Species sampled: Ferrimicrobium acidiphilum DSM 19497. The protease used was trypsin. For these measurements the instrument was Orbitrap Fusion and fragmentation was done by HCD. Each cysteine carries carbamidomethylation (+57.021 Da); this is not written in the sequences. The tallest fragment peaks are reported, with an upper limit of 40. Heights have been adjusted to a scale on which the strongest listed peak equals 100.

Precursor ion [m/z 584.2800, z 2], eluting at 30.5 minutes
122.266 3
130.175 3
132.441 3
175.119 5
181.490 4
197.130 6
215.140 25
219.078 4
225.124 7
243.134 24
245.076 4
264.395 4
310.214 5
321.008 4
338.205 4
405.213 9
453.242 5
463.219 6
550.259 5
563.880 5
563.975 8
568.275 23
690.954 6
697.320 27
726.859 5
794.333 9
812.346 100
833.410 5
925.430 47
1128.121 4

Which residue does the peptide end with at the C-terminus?
It is arginine (R).

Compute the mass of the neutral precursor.
Using (m/z − 1.00728) × 2, the mass is 1166.545 Da.

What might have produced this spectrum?
ELIDQ(deam)YTER (99%)

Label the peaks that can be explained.
- 175.12: y1
- 405.21: y3
- 568.28: y4
- 697.32: y5
- 812.35: y6
- 925.43: y7
- 463.22: y7++
- 243.13: b2
- 550.26: y4-H2O
- 794.33: y6-H2O
- 225.12: b2-H2O
- 338.21: b3-H2O
- 453.24: b4-H2O
- 215.14: a2
- 245.08: internal-DQ(deam)

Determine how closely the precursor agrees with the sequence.
Against the calculated m/z of 584.2800, the error is -0.1 ppm.

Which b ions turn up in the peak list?
b2.

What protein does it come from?
Putative propionyl-CoA carboxylase beta chain 5 (accD52, A0A0D8FUH9), residues 456 to 464.

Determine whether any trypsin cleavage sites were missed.
Count: 0.